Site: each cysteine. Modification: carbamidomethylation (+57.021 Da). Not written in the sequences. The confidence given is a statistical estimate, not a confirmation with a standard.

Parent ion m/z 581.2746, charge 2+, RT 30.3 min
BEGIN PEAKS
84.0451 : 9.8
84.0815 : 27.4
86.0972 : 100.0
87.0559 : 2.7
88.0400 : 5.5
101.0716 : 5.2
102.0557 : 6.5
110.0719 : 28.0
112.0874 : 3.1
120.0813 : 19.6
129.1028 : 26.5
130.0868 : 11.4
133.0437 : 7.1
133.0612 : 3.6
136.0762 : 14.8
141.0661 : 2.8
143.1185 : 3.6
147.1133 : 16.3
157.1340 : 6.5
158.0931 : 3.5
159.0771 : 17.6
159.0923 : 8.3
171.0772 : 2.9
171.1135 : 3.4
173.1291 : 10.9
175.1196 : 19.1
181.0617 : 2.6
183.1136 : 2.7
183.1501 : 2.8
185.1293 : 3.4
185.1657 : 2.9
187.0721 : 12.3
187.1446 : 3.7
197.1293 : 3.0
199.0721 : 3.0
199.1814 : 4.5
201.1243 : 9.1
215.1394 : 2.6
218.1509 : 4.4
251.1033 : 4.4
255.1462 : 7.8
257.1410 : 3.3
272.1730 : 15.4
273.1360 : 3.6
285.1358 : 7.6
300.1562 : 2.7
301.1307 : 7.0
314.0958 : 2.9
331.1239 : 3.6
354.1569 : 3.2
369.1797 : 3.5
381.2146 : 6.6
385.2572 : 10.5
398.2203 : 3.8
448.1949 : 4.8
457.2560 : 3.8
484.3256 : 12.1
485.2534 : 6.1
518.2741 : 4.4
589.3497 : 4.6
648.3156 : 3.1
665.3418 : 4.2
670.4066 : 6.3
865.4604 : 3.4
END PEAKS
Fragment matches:
84.05  E-H2O immonium
86.10  L/I immonium
88.04  D immonium
102.06  a(1)
112.09  R-NH3 immonium
133.04  C(cam) immonium
158.09  y(1)-NH3
159.09  W immonium
175.12  y(1)
199.07  b(2)-H2O
255.15  y(2)-NH3
272.17  y(2)
314.10  b(3)-H2O
385.26  y(3)
484.33  y(4)
670.41  y(5)
Assignment: ESDCWVLPR (0.99)
Elemental formula: C50H76N14O16S | Monoisotopic mass: 1160.5284 Da | Intensity explained: 39% | Backbone bonds with an ion: 5 of 8 | Protein match: Histidine-rich glycoprotein (HRG, H0W2U2) | Location: 86-94 | Species: Cavia porcellus | Observed mass: 1160.535 Da | Order not shown by the fragments: E1-C4

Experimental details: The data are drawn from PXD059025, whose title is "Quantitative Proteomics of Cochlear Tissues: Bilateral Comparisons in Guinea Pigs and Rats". The study's record names Rattus norvegicus and Cavia porcellus. The sample: run type: fraction series; material: cochlea (whole tissue); health: healthy; extract: SDS-PAGE in-gel trypsin digest; fraction: gel slice 4. Cleaved with trypsin. The instrument was Q Exactive, and the fragmentation method was HCD.